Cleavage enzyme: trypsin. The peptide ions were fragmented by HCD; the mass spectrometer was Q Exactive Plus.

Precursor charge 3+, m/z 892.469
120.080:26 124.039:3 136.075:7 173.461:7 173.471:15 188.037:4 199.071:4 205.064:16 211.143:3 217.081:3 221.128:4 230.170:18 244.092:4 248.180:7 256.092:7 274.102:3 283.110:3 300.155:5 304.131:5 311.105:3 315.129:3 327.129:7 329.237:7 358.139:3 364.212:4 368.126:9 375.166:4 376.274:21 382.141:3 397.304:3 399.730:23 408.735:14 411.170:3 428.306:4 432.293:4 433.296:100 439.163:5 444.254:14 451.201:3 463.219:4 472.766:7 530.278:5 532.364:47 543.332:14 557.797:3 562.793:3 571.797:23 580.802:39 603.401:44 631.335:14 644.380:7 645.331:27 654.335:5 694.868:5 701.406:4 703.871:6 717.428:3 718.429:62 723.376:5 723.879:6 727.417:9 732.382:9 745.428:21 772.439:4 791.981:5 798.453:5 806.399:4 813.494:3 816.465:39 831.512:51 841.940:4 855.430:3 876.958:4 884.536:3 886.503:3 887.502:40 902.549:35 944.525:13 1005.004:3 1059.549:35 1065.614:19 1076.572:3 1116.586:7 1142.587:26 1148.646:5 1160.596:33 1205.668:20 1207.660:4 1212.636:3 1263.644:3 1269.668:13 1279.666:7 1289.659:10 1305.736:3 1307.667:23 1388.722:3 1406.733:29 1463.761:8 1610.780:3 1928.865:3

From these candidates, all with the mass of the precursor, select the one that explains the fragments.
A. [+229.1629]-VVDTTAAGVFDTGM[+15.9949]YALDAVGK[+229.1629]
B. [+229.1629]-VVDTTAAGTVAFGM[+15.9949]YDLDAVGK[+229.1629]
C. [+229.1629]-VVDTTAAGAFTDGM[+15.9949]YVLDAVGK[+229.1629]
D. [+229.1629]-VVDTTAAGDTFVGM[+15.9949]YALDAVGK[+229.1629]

Answer: D
Matched b and y ions by option: 21 for A, 14 for B, 14 for C and 24 for D.

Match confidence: 99%
Peak annotations:
imm. F: 120.080
imm. Y: 136.075
int(DT-H2O): 199.071
int(GM[+15.9949]): 205.064
int(DT): 217.081
whole tag: 230.170
int(AGD): 244.092
int(GDT-H2O): 256.092
int(GDT): 274.102
int(M[+15.9949]Y-CO): 283.110
int(ALD): 300.155
int(VGM[+15.9949]): 304.131
int(M[+15.9949]Y): 311.105
int(AAGD): 315.129
b1: 329.237
int(GM[+15.9949]Y): 368.126
y1: 376.274
int(M[+15.9949]YA): 382.141
b2: 428.306
y2: 433.296
int(GM[+15.9949]YA): 439.163
int(FVGM[+15.9949]): 451.201
int(DTFV): 463.219
y3: 532.364
b3: 543.332
y4: 603.401
b4: 644.380
y5-NH3: 701.406
a5: 717.428
y5: 718.429
b5-H2O: 727.417
b5: 745.428
b6-H2O: 798.453
y6-H2O: 813.494
b6: 816.465
y6: 831.512
y7-H2O: 884.536
b7: 887.502
y7: 902.549
b8: 944.525
b9: 1059.549
y8: 1065.614
b10-H2O: 1142.587
y9-CH4SO: 1148.646
b10: 1160.596
y10-CH4SO: 1205.668
y9: 1212.636
y10: 1269.668
a11: 1279.666
b11-H2O: 1289.659
b11: 1307.667
b12-H2O: 1388.722
b12: 1406.733
b13: 1463.761
b14: 1610.780